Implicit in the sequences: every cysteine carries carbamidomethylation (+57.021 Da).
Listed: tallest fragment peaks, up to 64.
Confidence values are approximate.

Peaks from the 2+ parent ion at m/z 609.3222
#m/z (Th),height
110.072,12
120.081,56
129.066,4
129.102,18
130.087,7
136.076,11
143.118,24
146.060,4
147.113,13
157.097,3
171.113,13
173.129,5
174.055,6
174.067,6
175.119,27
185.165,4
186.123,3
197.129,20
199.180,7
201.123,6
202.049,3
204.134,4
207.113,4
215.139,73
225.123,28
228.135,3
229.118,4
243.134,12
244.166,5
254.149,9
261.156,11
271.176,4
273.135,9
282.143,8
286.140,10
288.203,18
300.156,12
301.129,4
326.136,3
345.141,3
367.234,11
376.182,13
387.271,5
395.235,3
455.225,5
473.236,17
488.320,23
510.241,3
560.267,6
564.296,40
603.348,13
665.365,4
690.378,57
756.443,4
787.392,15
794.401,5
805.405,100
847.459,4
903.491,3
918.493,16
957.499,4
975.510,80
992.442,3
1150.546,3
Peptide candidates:
1) ELGLDSDTVLR (confident)
Modifications: none
Calculated monoisotopic mass: 1216.6299 Da
Explained intensity: 61%
Bond coverage: 9 of 10
Order not shown by the fragments: E1-L2
Peak annotations: 143.118 internal-LG-CO, 171.113 internal-LG, 173.129 internal-TV-CO, 175.119 y1, 201.123 internal-TV, 215.139 a2, 225.123 b2-H2O, 229.118 internal-LD, 243.134 b2, 271.176 y2-NH3, 282.143 b3-H2O, 286.140 internal-GLD, 288.203 y2, 300.156 b3, 387.271 y3, 488.320 y4, 603.348 y5, 690.378 y6, 787.392 y7-H2O, 805.405 y7, 918.493 y8, 957.499 y9-H2O, 975.510 y9

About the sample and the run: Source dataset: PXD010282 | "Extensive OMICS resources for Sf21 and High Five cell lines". Organisms in this study: Spodoptera frugiperda and Trichoplusia ni. Experimental condition: strain: Sf21; material: cells; extract: tryptic peptides, high pH reversed-phase prefractionated; method: MaxQuant Andromeda peak list, HCD FTMS. Protease: trypsin. Multiply charged fragments may be listed at their singly charged m/z, since the data were charge-deconvoluted.